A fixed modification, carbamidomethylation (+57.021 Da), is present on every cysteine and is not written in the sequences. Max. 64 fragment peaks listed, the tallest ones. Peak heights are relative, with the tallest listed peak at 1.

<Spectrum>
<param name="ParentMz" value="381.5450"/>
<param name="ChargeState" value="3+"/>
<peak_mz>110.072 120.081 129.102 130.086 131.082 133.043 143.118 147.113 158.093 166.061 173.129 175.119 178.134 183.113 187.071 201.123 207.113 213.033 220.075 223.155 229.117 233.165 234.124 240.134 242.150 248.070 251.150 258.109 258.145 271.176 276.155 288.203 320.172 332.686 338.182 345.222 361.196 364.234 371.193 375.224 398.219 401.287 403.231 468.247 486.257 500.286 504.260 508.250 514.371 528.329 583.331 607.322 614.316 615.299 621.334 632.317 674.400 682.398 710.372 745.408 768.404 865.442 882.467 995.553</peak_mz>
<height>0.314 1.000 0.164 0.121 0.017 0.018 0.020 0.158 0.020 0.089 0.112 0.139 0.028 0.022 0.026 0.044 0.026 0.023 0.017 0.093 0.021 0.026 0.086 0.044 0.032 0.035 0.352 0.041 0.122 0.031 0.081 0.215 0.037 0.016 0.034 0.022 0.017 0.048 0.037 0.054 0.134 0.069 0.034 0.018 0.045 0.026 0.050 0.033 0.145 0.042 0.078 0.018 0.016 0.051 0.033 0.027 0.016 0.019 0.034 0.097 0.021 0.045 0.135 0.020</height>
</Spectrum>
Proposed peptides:
1. FLHLQEVEK | 99%
Modifications: none | Chemical formula: C53H83N13O15 | Calculated mass: 1141.6132 Da | Intensity explained: 66% | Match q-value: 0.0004 | Residues the ladder does not order: L4-E6
Fragment matches:
120.081  F immonium
251.150  internal LH
110.072  H immonium
129.102  y1-H2O
147.113  y1
882.467  y7
398.219  b3
258.145  y2-H2O
130.086  y1-NH3
745.408  y6
223.155  internal LH-CO
276.155  y2
375.224  y3
615.299  y5-NH3
364.234  internal LHL
865.442  y7-NH3
486.257  y4-H2O
201.123  internal EV-CO
258.109  internal QE
371.193  internal LQE
508.250  internal HLQE
242.150  internal LQ
233.165  a2
229.117  internal EV
768.404  b6
995.553  y8
614.316  y5-H2O

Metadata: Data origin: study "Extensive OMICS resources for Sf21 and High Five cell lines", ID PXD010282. The study's record names Spodoptera frugiperda and Trichoplusia ni. The sample: strain: Sf21; material: cells; extract: tryptic peptides, high pH reversed-phase prefractionated; method: MaxQuant Andromeda peak list, HCD FTMS. The peptides result from digestion with trypsin. These are deconvoluted peaks, so an ion of higher charge, the precursor included, can appear at its 1+ m/z.